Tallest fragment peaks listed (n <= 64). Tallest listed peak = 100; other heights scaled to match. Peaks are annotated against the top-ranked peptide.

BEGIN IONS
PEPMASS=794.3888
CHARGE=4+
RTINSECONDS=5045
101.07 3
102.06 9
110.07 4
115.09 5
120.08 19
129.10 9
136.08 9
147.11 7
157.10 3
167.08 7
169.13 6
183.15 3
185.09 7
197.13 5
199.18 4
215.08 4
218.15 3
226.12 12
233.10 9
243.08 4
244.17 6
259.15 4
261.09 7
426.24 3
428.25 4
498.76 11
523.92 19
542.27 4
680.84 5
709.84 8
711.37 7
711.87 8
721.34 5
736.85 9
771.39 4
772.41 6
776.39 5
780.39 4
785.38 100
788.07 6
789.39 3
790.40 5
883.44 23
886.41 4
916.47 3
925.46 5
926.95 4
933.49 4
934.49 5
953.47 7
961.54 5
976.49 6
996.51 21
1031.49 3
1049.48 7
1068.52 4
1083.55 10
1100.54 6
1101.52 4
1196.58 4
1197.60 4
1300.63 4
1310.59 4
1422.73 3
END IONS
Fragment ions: 101.07: imm(Q) | 102.06: imm(E) | 120.08: imm(F) | 129.10: y1-H2O | 136.08: imm(Y) | 147.11: y1 | 169.13: internal VP-CO | 197.13: internal VP | 199.18: a2 | 523.92: y14+++ | 736.85: y13++ | 785.38: y14++ | 883.44: y16++ | 886.41: b8 | 1049.48: b9 | 1310.59: b11
First choice: LLSQEEGEYFNVPVPPEGSEGNEELRQK - 90%
Chemical formula: C138H212N36O50
Theoretical neutral mass: 3173.5153 Da
Intensity explained: 47%
Bonds covered: 7 of 27
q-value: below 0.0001
Source protein: Protein kinase C beta type (Prkcb, P68404)
Residues: 277-304
Stretches of unproven order: L1-E8, F10-N11, P13-V14, P16-Q27

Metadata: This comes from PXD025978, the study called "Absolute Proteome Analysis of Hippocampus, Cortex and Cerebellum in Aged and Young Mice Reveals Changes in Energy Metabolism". Source organism: Mus musculus. The sample: strain: C57BL/10J; extract: SDS lysate, MED FASP LysC and trypsin digest. Digest: trypsin. Data were collected with HCD fragmentation on Q Exactive HF.